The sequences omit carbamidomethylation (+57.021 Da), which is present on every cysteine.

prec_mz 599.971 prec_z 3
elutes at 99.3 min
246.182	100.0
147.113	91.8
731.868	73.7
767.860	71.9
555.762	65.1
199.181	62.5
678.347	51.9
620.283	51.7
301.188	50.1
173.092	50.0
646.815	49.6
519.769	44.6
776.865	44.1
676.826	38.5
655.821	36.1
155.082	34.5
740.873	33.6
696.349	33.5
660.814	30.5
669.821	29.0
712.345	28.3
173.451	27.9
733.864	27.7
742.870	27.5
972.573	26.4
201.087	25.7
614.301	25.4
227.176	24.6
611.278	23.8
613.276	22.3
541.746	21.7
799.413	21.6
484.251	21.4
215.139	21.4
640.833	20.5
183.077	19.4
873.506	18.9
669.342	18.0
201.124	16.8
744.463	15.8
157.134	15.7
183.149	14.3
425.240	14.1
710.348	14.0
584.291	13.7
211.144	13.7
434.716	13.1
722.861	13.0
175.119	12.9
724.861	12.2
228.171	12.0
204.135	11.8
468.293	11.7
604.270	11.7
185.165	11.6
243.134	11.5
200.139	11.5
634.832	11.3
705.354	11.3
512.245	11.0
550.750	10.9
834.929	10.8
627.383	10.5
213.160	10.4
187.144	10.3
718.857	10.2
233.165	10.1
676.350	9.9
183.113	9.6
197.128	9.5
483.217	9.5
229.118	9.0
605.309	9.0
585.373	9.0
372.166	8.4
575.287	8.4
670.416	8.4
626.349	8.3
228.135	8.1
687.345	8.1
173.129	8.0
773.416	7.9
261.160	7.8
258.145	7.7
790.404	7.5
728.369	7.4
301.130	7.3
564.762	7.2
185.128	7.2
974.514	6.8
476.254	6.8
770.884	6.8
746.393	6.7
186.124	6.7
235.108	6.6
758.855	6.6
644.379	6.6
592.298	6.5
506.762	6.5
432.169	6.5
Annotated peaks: nothing assigned
Proposed sequence: no confident match
Observed mass: 1796.891 Da

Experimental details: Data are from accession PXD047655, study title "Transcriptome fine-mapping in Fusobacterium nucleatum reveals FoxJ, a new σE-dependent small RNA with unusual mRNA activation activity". The sample was obtained from Fusobacterium nucleatum subsp. nucleatum ATCC 23726. Experimental condition: strain: ATCC 23726; material: cells; genome: NZ_CP028109.1. The digestion used trypsin. Acquisition: HCD on Orbitrap Fusion.